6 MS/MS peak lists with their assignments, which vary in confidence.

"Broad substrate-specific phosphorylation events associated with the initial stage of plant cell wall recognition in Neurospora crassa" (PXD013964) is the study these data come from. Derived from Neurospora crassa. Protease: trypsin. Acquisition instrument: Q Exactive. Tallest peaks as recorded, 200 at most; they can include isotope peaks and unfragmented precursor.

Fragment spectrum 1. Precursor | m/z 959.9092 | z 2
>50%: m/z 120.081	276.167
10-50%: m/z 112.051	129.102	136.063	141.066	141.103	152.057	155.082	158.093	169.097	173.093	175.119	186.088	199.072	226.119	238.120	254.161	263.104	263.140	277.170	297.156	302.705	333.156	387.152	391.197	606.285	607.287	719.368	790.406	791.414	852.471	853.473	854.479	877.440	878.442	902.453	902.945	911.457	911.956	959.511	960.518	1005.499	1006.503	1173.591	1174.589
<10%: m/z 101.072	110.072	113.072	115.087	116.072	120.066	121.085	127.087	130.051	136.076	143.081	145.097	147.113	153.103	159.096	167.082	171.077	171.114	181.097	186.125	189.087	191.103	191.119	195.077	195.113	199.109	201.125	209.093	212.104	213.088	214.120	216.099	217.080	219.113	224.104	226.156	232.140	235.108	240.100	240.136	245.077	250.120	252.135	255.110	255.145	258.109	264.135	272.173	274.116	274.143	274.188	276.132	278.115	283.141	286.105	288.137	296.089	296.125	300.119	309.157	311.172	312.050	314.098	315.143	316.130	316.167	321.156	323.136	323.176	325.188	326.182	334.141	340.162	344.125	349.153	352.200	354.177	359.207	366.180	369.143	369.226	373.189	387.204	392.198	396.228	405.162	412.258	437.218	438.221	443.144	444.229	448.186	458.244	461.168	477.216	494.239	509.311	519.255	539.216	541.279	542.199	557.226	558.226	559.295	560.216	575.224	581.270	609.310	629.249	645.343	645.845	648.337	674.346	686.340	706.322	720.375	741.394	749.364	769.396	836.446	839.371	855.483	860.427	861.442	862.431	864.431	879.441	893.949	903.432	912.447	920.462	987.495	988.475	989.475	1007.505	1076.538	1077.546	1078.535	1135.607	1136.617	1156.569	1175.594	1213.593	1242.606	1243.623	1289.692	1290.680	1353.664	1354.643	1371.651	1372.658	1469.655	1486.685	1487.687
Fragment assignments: nothing assigned
Call: none found

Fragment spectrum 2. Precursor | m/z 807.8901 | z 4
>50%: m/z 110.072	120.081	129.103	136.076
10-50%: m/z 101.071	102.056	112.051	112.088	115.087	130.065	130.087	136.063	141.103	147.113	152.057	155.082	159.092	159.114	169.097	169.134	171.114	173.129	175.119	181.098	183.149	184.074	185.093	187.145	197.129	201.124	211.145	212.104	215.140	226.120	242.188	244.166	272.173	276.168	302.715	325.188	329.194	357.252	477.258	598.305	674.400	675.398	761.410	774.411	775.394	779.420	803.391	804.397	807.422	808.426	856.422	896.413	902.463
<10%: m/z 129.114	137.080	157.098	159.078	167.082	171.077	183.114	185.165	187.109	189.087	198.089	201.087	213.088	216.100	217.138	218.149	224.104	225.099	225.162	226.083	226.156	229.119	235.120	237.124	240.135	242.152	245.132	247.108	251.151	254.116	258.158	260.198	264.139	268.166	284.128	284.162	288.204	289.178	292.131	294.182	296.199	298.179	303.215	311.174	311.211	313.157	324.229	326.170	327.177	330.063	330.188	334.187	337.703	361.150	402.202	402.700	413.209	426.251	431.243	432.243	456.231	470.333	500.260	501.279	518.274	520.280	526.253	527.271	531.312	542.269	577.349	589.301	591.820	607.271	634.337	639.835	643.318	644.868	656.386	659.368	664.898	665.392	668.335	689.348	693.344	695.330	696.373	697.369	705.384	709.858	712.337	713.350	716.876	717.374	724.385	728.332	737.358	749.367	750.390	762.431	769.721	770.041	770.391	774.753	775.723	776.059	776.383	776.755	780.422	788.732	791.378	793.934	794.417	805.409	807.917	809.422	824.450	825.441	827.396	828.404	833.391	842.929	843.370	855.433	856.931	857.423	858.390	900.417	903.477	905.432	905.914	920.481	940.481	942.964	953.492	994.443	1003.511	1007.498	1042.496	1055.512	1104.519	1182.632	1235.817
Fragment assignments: nothing assigned
Call: unassigned

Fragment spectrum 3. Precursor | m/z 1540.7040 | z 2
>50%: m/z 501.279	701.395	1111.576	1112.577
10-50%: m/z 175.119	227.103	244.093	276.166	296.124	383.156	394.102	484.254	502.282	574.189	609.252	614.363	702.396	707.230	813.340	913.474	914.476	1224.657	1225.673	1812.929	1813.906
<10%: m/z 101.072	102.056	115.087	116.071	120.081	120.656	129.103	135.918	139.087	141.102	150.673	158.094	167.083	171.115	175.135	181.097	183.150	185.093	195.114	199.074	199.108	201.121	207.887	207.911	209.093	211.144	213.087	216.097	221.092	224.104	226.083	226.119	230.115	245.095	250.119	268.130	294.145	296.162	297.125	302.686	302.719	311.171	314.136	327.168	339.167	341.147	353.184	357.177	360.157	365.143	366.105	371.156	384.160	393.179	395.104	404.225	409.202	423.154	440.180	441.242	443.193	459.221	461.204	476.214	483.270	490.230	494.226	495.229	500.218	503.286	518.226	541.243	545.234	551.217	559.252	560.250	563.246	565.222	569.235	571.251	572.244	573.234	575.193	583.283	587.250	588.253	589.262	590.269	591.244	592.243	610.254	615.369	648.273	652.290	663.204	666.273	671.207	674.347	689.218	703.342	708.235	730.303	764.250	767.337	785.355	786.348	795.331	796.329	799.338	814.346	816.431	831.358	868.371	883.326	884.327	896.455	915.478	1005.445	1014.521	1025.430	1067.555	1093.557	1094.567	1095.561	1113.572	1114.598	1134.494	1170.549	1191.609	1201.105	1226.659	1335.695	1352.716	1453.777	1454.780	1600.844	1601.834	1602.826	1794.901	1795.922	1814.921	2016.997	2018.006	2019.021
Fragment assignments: nothing assigned
Call: unassigned

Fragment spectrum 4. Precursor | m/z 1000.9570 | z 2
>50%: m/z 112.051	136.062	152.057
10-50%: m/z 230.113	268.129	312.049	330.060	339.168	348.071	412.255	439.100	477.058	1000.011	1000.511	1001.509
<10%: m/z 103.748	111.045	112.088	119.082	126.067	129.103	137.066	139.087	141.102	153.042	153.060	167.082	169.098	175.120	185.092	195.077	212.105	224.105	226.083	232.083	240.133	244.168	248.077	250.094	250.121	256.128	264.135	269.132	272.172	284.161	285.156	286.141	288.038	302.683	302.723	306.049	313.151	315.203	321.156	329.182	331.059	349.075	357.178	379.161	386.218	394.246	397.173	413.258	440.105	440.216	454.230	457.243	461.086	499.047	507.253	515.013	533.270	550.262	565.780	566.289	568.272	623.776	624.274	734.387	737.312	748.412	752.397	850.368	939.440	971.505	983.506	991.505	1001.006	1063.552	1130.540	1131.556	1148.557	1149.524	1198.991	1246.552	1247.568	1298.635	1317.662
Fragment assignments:
112.088  immonium R-NH3
167.082  b2-H2O
175.120  y1
185.092  b2
268.129  b3-H2O
269.132  b3-H2O iso1
286.141  b3
321.156  y2-NH3
329.182  a4
339.168  b4-H2O
357.178  b4
454.230  b5
623.776  y10 2+
624.274  y10 2+ iso1
983.506  b10
1148.557  y10-H3PO4
Call: SPTAPTSLIDS(+79.97)WAANAYR (50%) or TQPSTAPAPPSDPS(+79.97)SSPPAK as its M+1 isotope (10%)

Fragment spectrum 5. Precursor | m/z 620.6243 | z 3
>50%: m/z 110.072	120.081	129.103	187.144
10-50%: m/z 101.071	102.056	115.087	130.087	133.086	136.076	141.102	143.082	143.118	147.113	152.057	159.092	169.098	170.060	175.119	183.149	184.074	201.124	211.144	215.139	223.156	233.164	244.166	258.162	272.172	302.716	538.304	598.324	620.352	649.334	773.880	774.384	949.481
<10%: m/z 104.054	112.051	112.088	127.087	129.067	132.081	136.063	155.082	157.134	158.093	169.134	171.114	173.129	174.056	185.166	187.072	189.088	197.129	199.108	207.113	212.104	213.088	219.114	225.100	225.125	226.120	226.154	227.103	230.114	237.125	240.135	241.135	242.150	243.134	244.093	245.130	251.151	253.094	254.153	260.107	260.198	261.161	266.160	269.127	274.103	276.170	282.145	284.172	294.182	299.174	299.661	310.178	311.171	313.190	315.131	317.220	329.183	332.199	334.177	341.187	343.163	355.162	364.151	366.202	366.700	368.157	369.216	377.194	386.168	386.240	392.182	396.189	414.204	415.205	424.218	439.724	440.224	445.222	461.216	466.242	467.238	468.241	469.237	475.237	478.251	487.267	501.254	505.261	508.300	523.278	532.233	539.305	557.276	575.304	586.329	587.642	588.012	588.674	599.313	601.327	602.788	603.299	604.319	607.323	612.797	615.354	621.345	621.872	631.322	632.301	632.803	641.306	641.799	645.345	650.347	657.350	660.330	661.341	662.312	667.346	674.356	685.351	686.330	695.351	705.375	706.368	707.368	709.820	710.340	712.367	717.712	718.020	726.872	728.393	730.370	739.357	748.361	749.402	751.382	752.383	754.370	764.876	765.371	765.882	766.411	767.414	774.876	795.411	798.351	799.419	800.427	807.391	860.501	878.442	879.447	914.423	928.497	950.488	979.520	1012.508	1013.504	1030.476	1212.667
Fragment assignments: nothing assigned
Call: unassigned

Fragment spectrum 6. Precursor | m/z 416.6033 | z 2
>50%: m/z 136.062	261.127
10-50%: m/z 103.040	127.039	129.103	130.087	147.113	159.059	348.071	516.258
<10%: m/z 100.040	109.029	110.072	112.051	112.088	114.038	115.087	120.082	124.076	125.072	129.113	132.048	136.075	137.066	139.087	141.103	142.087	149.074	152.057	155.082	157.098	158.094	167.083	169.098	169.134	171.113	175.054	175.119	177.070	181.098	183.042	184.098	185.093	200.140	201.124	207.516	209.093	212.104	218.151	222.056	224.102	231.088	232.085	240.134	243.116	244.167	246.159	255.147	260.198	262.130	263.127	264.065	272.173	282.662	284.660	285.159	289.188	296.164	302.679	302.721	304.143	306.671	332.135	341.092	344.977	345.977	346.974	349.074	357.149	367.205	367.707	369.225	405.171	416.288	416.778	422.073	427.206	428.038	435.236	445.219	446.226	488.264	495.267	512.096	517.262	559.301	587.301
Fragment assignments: nothing assigned
Call: unidentified